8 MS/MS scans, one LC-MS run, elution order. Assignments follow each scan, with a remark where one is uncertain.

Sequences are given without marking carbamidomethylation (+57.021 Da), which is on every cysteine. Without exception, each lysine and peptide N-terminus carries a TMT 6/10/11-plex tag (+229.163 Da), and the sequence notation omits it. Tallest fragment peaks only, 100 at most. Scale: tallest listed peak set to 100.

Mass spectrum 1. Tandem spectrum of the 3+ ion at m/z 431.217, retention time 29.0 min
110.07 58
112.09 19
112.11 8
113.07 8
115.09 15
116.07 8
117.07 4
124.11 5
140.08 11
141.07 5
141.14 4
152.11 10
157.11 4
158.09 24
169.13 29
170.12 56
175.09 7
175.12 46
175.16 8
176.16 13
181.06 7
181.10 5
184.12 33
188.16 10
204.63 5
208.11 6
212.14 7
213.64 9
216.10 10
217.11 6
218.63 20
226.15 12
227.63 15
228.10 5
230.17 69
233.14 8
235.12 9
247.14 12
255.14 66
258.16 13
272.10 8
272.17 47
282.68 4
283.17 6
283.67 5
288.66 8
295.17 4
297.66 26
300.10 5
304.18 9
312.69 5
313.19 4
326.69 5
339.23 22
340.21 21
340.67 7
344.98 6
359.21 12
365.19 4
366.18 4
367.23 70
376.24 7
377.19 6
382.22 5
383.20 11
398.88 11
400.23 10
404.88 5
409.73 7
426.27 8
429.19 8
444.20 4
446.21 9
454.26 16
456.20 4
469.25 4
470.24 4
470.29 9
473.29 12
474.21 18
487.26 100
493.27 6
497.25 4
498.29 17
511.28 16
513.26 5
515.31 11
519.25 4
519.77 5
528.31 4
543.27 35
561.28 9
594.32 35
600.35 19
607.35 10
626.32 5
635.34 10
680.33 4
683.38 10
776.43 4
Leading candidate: HSGT(+79.97)ISQPR
Estimated probability: 98%
Monoisotopic mass: 1290.6285 Da
Organism: Homo sapiens
Annotated peaks: Imm-H at 110.07, Imm-R-NH3 at 112.09, y1-H2O+ at 157.11, y1-NH3+ at 158.09, y1+ at 175.12, b1++ at 184.12, int SQ at 216.10, b2-H2O++ at 218.63, b2++ at 227.63, cleaved tag at 230.17, b3-H2O++ at 247.14, y2-NH3+ at 255.14, y2+ at 272.17, b4-H3PO4++ at 297.66, a1+ at 339.23, b1+ at 367.23, y3-H2O+ at 382.22, y3-NH3+ at 383.20, y3+ at 400.23, a2+ at 426.27, b2+ at 454.26, y4-H2O+ at 469.25, y4-NH3+ at 470.24, y4+ at 487.26, b3-H2O+ at 493.27, b3+ at 511.28, b4-H3PO4+ at 594.32, y5+ at 600.35, y6-H3PO4+ at 683.38

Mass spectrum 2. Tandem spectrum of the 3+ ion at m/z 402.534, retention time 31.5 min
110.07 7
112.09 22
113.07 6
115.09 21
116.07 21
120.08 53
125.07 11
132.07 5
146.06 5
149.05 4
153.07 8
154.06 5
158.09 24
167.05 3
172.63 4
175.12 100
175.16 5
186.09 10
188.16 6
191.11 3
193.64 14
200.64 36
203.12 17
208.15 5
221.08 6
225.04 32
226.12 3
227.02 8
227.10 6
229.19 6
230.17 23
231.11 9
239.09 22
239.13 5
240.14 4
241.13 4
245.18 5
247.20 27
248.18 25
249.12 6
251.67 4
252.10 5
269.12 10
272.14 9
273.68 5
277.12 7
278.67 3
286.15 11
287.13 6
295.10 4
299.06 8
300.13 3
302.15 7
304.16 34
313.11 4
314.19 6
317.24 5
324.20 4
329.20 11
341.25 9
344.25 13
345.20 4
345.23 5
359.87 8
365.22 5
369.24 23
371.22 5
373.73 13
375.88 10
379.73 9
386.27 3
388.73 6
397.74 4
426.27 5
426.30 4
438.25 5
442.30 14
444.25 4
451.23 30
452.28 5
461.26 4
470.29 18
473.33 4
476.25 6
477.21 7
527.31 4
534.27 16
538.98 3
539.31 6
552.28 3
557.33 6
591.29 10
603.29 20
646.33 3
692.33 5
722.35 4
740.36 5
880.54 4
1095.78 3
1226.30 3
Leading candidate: RTS(+79.97)TFER
Estimated probability: 70%
Close rivals: RTST(+79.97)FER, probability 20%; RT(+79.97)STFER, probability 5%
Localization is not certain.
Organism: Homo sapiens
Annotated peaks for the first candidate: Imm-R-NH3 at 112.09, Imm-F at 120.08, y1-NH3+ at 158.09, y1+ at 175.12, b1++ at 193.64, y3++ at 226.12, b3-H3PO4++ at 278.67, y2-H2O+ at 286.15, y2-NH3+ at 287.13, y2+ at 304.16, b4-H3PO4++ at 329.20, b1+ at 386.27, y3+ at 451.23, b2-NH3+ at 470.29, y4-H2O+ at 534.27, y4+ at 552.28, y6-H3PO4+ at 722.35

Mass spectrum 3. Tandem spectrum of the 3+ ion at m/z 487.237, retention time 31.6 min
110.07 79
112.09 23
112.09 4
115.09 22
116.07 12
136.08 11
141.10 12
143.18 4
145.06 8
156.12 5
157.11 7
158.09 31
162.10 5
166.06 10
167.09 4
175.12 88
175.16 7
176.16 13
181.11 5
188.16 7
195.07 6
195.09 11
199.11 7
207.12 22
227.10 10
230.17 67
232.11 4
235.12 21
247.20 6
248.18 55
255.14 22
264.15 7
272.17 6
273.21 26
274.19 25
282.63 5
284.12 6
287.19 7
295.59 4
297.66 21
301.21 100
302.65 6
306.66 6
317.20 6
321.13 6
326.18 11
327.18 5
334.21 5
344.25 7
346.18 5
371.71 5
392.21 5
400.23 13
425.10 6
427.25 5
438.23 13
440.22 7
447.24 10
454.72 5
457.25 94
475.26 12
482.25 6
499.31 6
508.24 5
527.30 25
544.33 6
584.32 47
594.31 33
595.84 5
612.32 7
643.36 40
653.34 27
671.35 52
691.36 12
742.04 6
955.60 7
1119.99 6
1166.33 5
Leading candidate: APEGSPHGGS(+79.97)VR
Estimated probability: 99%
Monoisotopic mass: 1458.6819 Da
Organism: Homo sapiens
Annotated peaks: Imm-H at 110.07, Imm-R-NH3 at 112.09, int GS at 145.06, y1-H2O+ at 157.11, y1-NH3+ at 158.09, int HG-CO at 167.09, y1+ at 175.12, int HG at 195.09, int PE-CO at 199.11, int PH-CO at 207.12, int PE at 227.10, cleaved tag at 230.17, int PH at 235.12, a1+ at 273.21, y2+ at 274.19, int PEG at 284.12, y6-H3PO4++ at 297.66, b1+ at 301.21, y7-H3PO4++ at 346.18, y4-H3PO4+ at 400.23, y5-H3PO4+ at 457.25, a3+ at 499.31, b3+ at 527.30, b4+ at 584.32, y6-H3PO4+ at 594.31, a5+ at 643.36, b5-H2O+ at 653.34, b5+ at 671.35, y7-H3PO4+ at 691.36

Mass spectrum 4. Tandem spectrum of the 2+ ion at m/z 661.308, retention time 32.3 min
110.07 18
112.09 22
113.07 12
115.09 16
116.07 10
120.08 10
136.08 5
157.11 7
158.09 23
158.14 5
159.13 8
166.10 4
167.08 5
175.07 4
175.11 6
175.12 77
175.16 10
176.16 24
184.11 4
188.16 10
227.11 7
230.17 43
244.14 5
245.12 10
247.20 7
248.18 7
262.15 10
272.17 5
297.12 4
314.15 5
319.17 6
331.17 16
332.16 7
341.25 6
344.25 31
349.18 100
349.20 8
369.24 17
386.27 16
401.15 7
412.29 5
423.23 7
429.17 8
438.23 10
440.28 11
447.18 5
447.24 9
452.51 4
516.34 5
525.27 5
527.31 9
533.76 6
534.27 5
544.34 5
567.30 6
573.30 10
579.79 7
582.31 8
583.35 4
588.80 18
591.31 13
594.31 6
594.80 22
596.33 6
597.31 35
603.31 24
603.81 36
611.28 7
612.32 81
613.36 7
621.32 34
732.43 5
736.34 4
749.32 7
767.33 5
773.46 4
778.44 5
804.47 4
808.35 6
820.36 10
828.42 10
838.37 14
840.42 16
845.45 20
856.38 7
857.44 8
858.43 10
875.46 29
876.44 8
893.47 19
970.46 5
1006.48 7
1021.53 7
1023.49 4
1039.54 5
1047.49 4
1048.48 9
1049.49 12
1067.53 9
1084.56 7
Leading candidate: RASS(+79.97)FDSSR
Estimated probability: 90%
Close rivals: RASSFDS(+79.97)SR, probability 5%
Localization is not certain.
Monoisotopic mass: 1320.6026 Da
Organism: Homo sapiens
Annotated peaks for the first candidate: Imm-R-NH3 at 112.09, Imm-F at 120.08, y1-H2O+ at 157.11, y1-NH3+ at 158.09, y1+ at 175.12, cleaved tag at 230.17, y2-H2O+ at 244.14, y2-NH3+ at 245.12, y2+ at 262.15, y3-H2O+ at 331.17, y3-NH3+ at 332.16, y3+ at 349.18, b1+ at 386.27, b6-H3PO4++ at 438.23, b2-NH3+ at 440.28, y4-NH3+ at 447.18, a3+ at 516.34, b8-H3PO4++ at 525.27, b3-NH3+ at 527.31, b3+ at 544.34, y5+ at 611.28, precursor-H3PO4++ at 612.32, b4-H3PO4+ at 613.36, y7-H3PO4+ at 767.33, y8-H3PO4+ at 838.37, b6-H3PO4+ at 875.46

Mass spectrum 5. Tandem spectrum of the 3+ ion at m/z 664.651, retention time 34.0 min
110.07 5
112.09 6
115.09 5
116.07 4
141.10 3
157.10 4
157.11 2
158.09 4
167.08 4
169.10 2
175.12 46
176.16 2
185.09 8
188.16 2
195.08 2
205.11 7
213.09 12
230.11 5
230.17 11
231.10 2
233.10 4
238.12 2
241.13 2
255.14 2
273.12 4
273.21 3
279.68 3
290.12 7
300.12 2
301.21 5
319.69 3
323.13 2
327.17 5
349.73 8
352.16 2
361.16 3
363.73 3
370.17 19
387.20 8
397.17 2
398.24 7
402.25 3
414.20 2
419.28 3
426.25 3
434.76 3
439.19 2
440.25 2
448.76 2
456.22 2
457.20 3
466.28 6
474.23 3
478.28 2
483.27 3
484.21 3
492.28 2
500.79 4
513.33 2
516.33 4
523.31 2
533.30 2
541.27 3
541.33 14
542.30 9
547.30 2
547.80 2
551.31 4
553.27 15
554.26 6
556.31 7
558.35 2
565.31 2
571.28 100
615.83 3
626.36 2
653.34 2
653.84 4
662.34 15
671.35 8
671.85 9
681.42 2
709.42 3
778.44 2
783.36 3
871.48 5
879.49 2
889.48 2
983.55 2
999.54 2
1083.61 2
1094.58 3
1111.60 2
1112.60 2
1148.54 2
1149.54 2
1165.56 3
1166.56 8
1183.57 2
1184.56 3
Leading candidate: ATRPAS(+79.97)TSQPDPSPDR
Estimated probability: 95%
Monoisotopic mass: 1990.9312 Da
Organism: Homo sapiens
Annotated peaks: Imm-R-NH3 at 112.09, int PA-CO at 141.10, int PS-CO at 157.10, y1-H2O+ at 157.11, y1-NH3+ at 158.09, int PS-H2O at 167.08, int PA at 169.10, y1+ at 175.12, int PS at 185.09, int PD at 213.09, cleaved tag at 230.17, y2-NH3+ at 273.12, a1+ at 273.21, b3++ at 279.68, int DPS at 300.12, b1+ at 301.21, b4-NH3++ at 319.69, b5++ at 363.73, y3-NH3+ at 370.17, y3+ at 387.20, int PDPS at 397.17, b6-H3PO4++ at 398.24, b2+ at 402.25, int TSQP at 414.20, b7-H3PO4++ at 448.76, y4-H2O+ at 456.22, y4-NH3+ at 457.20, y4+ at 474.23, b8-H3PO4++ at 492.28, b8++ at 541.27, b3-NH3+ at 541.33, y5-H2O+ at 553.27, y5-NH3+ at 554.26, b9-H3PO4++ at 556.31, b3+ at 558.35, y5+ at 571.28, b11-H3PO4++ at 662.34, b5-NH3+ at 709.42, y7+ at 783.36, b8-H3PO4+ at 983.55, b9-H3PO4+ at 1111.60, b9-H3PO4+ isotope at 1112.60

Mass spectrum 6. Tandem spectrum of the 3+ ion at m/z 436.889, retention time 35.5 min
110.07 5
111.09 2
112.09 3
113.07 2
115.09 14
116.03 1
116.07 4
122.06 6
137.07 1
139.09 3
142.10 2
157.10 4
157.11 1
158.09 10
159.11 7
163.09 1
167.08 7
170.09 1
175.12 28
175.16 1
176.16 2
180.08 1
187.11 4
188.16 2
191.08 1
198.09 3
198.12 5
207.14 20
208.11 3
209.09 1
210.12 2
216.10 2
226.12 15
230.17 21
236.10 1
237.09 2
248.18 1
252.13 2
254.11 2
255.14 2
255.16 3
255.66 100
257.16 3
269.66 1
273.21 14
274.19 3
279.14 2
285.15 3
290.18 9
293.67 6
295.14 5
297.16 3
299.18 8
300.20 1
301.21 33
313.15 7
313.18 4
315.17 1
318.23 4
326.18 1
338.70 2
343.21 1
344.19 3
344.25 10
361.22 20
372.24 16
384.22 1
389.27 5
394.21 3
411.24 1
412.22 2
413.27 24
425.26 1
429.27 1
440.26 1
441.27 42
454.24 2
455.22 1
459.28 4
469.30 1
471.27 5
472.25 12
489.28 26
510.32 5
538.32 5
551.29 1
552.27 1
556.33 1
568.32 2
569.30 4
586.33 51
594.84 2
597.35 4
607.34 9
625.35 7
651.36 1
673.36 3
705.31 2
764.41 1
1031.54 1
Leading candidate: AAS(+79.97)PSPQSVR
Estimated probability: 95%
Monoisotopic mass: 1307.6438 Da
Organism: Homo sapiens
Annotated peaks: Imm-R-NH3 at 112.09, y1-H2O+ at 157.11, y1-NH3+ at 158.09, int SV-CO at 159.11, y1+ at 175.12, int SV at 187.11, int QS-H2O at 198.09, int PQ-CO at 198.12, int QS at 216.10, int PQ at 226.12, cleaved tag at 230.17, y2-NH3+ at 257.16, a1+ at 273.21, y2+ at 274.19, y5-NH3++ at 285.15, y5++ at 293.67, int SPQ-H2O at 295.14, int QSV-H2O at 297.16, b1+ at 301.21, int SPQ at 313.15, int QSV at 315.17, y3-H2O+ at 343.21, y3-NH3+ at 344.19, a2+ at 344.25, y3+ at 361.22, b2+ at 372.24, int PQSV at 412.22, b3-H3PO4+ at 441.27, y4-H2O+ at 471.27, y4-NH3+ at 472.25, y4+ at 489.28, b4-H3PO4+ at 538.32, y5-H2O+ at 568.32, y5-NH3+ at 569.30, y5+ at 586.33, b5-H3PO4+ at 625.35, y6+ at 673.36, b5-H2O+ at 705.31

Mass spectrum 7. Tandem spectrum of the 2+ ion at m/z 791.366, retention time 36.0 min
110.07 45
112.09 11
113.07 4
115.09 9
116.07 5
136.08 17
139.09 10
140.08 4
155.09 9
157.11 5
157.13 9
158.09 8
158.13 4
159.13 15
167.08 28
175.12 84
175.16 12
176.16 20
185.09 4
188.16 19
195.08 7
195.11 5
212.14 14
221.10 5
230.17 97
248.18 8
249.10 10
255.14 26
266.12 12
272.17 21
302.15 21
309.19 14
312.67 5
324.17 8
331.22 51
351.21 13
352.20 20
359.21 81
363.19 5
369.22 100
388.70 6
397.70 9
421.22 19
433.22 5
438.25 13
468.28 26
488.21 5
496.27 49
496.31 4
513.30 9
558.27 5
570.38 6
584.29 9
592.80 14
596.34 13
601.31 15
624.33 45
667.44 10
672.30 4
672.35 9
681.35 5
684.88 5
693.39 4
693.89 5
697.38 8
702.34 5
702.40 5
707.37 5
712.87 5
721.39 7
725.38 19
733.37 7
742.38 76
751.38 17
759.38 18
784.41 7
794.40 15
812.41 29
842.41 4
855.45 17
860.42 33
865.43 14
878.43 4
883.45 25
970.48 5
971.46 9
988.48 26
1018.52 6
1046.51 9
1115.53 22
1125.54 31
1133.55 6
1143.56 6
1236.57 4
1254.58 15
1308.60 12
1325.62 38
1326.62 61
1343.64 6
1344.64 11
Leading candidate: EHQTSAYS(+79.97)PPR
Estimated probability: 99%
Monoisotopic mass: 1580.7187 Da
Organism: Homo sapiens
Annotated peaks: Imm-H at 110.07, Imm-R-NH3 at 112.09, Imm-Y at 136.08, y1-H2O+ at 157.11, y1-NH3+ at 158.09, y1+ at 175.12, int PP at 195.11, cleaved tag at 230.17, y2-NH3+ at 255.14, int HQ at 266.12, y2+ at 272.17, a1+ at 331.22, y3-H2O+ at 351.21, y3-NH3+ at 352.20, b1+ at 359.21, y3+ at 369.22, b5-H2O++ at 397.70, b6-H2O++ at 433.22, y4-H3PO4+ at 438.25, a2+ at 468.28, b2+ at 496.27, b8-H3PO4++ at 558.27, a3+ at 596.34, y5-H3PO4+ at 601.31, b3+ at 624.33, y6-H3PO4+ at 672.35, a4+ at 697.38, b4-H2O+ at 707.37, b4+ at 725.38, precursor-H3PO4++ at 742.38, y7-H3PO4+ at 759.38, a5+ at 784.41, b5-H2O+ at 794.40, b5+ at 812.41, a6+ at 855.45, y8-H3PO4+ at 860.42, b6-H2O+ at 865.43, b6+ at 883.45, y9-H3PO4+ at 988.48, a7+ at 1018.52, b7+ at 1046.51, b8-H3PO4+ at 1115.53, y10-H3PO4+ at 1125.54

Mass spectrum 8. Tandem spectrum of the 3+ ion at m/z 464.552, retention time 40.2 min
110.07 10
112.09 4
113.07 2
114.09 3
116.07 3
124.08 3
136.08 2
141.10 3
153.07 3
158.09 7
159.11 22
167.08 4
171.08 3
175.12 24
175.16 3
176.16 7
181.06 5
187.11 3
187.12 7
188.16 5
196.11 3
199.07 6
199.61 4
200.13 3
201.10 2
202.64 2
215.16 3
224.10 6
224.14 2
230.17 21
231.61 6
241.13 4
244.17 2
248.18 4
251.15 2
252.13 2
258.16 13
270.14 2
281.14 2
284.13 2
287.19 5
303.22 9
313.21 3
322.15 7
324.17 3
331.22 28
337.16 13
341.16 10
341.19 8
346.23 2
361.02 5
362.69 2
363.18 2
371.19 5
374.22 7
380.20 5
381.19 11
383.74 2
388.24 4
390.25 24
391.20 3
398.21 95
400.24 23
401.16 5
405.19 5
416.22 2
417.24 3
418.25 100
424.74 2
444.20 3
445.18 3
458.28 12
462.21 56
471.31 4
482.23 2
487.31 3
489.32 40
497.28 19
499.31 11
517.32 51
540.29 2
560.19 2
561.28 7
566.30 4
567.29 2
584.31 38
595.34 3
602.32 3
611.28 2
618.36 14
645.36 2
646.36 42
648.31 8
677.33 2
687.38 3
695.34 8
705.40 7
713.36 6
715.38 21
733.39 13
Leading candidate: TSVESVGT(+79.97)M(+15.99)R
Estimated probability: 99%
Monoisotopic mass: 1390.6366 Da
Organism: Homo sapiens
Annotated peaks: Imm-R-NH3 at 112.09, y2-NH3++ at 153.07, y1-NH3+ at 158.09, int SV-CO at 159.11, y1+ at 175.12, int SV at 187.11, cleaved tag at 230.17, y4-H3PO4++ at 231.61, y2-CH4SO+ at 258.16, y5-H3PO4++ at 281.14, a1+ at 303.22, y2+ at 322.15, b1+ at 331.22, a2+ at 390.25, b2-H2O+ at 400.24, y3-H3PO4+ at 405.19, b2+ at 418.25, y4-H3PO4+ at 462.21, y9-H3PO4++ at 482.23, a3+ at 489.32, b3-H2O+ at 499.31, b3+ at 517.32, y4+ at 560.19, y5-H3PO4+ at 561.28, a4+ at 618.36, b4+ at 646.36, y6-H3PO4+ at 648.31, a5+ at 705.40, b5-H2O+ at 715.38, b5+ at 733.39

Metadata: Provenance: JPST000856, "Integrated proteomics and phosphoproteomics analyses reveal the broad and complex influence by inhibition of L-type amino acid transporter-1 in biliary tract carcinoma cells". Sample organism: Homo sapiens. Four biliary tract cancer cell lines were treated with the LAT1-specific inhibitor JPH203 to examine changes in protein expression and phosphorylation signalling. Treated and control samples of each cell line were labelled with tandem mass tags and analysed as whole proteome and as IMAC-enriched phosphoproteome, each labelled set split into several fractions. Sample conditions: strain: KKU-100; material: biliary tract cancer cells; extract: IMAC phosphopeptide enrichment. The proteins had been digested by trypsin. The spectra were recorded on Q Exactive.